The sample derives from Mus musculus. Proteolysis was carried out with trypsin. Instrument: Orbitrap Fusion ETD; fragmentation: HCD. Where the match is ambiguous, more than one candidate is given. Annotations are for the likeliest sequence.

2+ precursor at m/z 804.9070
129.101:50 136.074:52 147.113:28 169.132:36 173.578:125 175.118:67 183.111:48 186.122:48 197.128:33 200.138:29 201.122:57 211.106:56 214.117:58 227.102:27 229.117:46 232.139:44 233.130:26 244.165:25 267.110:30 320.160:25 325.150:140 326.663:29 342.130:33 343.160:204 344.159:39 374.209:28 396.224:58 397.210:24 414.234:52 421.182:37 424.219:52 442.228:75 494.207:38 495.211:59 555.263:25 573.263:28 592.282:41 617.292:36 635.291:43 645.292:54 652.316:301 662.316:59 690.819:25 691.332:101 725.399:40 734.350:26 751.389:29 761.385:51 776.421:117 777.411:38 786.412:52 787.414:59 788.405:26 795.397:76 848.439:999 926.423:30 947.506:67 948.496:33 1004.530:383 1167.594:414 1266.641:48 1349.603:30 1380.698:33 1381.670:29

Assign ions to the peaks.
848.439 (y(8)+), 1167.594 (y(11)+), 1004.530 (y(10)+), 652.316 (y(6)+), 343.160 (b(3)+), 325.150 (b(3)-H2O+), 442.228 (b(4)+), 175.118 (y(1)+), 947.506 (y(9)+), 662.316 (b(6)+), 214.117 (VN internal), 201.122 (a(2)+), 211.106 (b(2)-H2O+), 645.292 (b(6)-NH3+), 136.074 (imm(Y)), 424.219 (b(4)-H2O+), 414.234 (a(4)+), 761.385 (b(7)+), 1266.641 (y(12)+), 186.122 (VN-CO internal), 229.117 (b(2)+), 232.139 (y(2)+), 635.291 (y(6)-NH3+), 344.159 (y(3)-NH3+), 421.182 (PGHE internal), 169.132 (VP-CO internal), 197.128 (VP internal), 1380.698 (y(13)+), 267.110 (HE internal), 751.389 (y(7)+), 734.350 (y(7)-NH3+), 320.160 (VYG internal), 555.263 (y(5)+)

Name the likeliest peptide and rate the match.
EVNVYGVPVPGHEGR
Confidence: 99%
Alternative assignments: n/a

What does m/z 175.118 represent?
m/z 175.118 represents y(1)+, namely the last residue (R), charge 1+.